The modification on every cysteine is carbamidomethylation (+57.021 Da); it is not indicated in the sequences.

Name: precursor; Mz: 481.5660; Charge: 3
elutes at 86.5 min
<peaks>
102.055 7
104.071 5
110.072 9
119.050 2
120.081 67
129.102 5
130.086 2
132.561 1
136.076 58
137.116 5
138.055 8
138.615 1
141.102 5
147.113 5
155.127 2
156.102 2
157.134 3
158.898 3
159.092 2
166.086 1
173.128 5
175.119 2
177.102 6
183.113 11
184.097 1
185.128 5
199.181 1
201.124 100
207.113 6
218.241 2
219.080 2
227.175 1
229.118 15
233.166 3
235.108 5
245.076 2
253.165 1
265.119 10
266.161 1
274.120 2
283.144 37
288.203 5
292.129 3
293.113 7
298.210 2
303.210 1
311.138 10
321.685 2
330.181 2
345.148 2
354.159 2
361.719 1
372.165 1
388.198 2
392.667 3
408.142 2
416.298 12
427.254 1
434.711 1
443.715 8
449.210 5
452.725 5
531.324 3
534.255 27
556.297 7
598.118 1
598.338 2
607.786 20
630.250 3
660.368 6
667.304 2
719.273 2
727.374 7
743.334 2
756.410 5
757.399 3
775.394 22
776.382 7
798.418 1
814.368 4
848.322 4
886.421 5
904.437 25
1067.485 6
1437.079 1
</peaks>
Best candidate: DLFYEDEDLRK, probability 0.99
Mods: none
Precursor mass error: +2.5 ppm
From protein: Phosphofurin acidic cluster sorting protein 1 (PACS1, Q6VY07)
Position in protein: 300-310
Assigned peaks: 102.055 -> immonium E, 120.081 -> immonium F, 129.102 -> y1-H2O, 130.086 -> y1-NH3, 136.076 -> immonium Y, 147.113 -> y1, 201.124 -> a2, 229.118 -> b2, 245.076 -> ED internal, 265.119 -> YE-CO internal, 283.144 -> FY-CO internal, 293.113 -> YE internal, 303.210 -> y2, 311.138 -> FY internal, 321.685 -> y5-H2O²⁺, 388.198 -> y6²⁺, 408.142 -> YED internal, 416.298 -> y3, 443.715 -> y7-H2O²⁺, 452.725 -> y7²⁺, 531.324 -> y4, 534.255 -> y8²⁺, 607.786 -> y9²⁺, 660.368 -> y5, 775.394 -> y6, 886.421 -> y7-H2O, 904.437 -> y7

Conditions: Sample species: Homo sapiens. Fragmentation = HCD.